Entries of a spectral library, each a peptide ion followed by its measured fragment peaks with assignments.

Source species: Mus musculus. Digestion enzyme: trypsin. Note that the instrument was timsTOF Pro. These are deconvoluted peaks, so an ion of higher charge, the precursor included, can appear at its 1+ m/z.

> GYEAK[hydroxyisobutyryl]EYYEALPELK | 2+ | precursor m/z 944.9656
1887.916 / 100, 486.293 / 18 "y4+", 764.348 / 9 "b6+", 709.341 / 8
1254.627 / 6 "y10+", 1468.757 / 5 "y11+", 963.517 / 5, 1871.936 / 5
635.306 / 4 "b5+", 433.226 / 4, 1127.581 / 4, 1178.561 / 4
937.971 / 4, 836.870 / 4, 799.464 / 4 "y7+", 928.408 / 3
821.400 / 3, 1403.659 / 3 "b11+", 1290.559 / 3 "b10+", 760.926 / 3
962.519 / 3 "y8+", 895.434 / 2, 439.202 / 2, 893.895 / 2
681.361 / 2, 366.151 / 2, 798.893 / 2, 766.652 / 2
1220.513 / 2, 671.412 / 2, 823.907 / 2, 617.289 / 2 "b5-H2O+"
879.427 / 2, 221.094 / 2 "b2+", 922.401 / 2, 826.427 / 2
477.265 / 2, 351.208 / 2, 927.356 / 2, 626.282 / 2
942.245 / 2, 729.348 / 2, 861.379 / 2, 505.161 / 2
609.314 / 2, 813.403 / 2, 770.422 / 2, 719.314 / 2
1348.660 / 2, 597.282 / 2, 276.148 / 2, 1125.584 / 2 "y9+"
597.244 / 2, 519.282 / 2, 632.294 / 2, 637.313 / 1
1333.674 / 1, 669.344 / 1, 1129.545 / 1, 708.345 / 1
653.347 / 1, 1298.518 / 1, 495.212 / 1, 720.295 / 1
How sure: 90%